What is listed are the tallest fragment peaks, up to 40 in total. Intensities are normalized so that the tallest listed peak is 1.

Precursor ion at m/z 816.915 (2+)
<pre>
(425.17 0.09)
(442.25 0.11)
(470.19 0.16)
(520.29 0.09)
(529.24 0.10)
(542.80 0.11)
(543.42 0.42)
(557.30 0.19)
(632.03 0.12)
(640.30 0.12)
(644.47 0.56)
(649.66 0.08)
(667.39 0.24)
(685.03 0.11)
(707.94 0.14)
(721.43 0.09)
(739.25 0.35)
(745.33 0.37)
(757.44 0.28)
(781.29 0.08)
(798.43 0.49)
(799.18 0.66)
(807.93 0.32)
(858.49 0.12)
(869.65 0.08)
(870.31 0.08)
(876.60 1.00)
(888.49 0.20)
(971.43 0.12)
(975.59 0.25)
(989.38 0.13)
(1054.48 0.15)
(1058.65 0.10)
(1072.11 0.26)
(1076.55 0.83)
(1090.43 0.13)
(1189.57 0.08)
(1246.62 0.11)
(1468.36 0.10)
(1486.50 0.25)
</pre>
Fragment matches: 543.42 -> y5, 644.47 -> y6 +T, 745.33 -> y7 +T, 876.60 -> y8 +M, 975.59 -> y9 +V, 1076.55 -> y10 +T, 1189.57 -> y11 +L, 1246.62 -> y12 +G, 781.29 -> y15 2+ +EAD, 557.30 -> b6, 757.44 -> b8 +TV, 888.49 -> b9 +M, 989.38 -> b10 +T, 1090.43 -> b11 +T, 858.49 -> y8-H2O, 1058.65 -> y10-H2O, 707.94 -> y14-H2O 2+, 640.30 -> b7-H2O, 870.31 -> b9-H2O, 971.43 -> b10-H2O, 529.24 -> a6, 807.93 -> precursor-H2O 2+
Assignment: AEADGLTVMTTPEAVK (99%)
Chemical formula: C69H117N17O26S
Calculated mass: 1631.8076 Da
Bonds covered: 9 of 15
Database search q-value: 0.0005
Source protein: Ketol-acid reductoisomerase (NADP(+)) (ilvC, A0A136WBH6)
Protein's organism: Anaerotignum neopropionicum
Stretches of unproven order: E2-D4, P12-K16

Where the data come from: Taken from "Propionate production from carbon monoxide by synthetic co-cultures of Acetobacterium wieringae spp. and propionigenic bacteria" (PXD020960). The study's record names Acetobacterium wieringae and Anaerotignum neopropionicum DSM 3847. Conditions of this sample: strain: Acetobacterium wieringae strain JM + Anaerotignum neopropionicum DSM 3847; material: cell pellet; treatment: carbon monoxide with 20 mM acetate; medium: basal medium with 1 mM formate, 0.1 g/L yeast extract, 20 mM acetate, CO/N2/CO2 (50:30:20) headspace; time: day 15; extract: SDS lysate, in-gel trypsin digest; fraction: gel slice 3. Digestion: trypsin. Fragment spectra were generated by CID and measured on LTQ Orbitrap. MS2 resolution: low (0.5 m/z tolerance).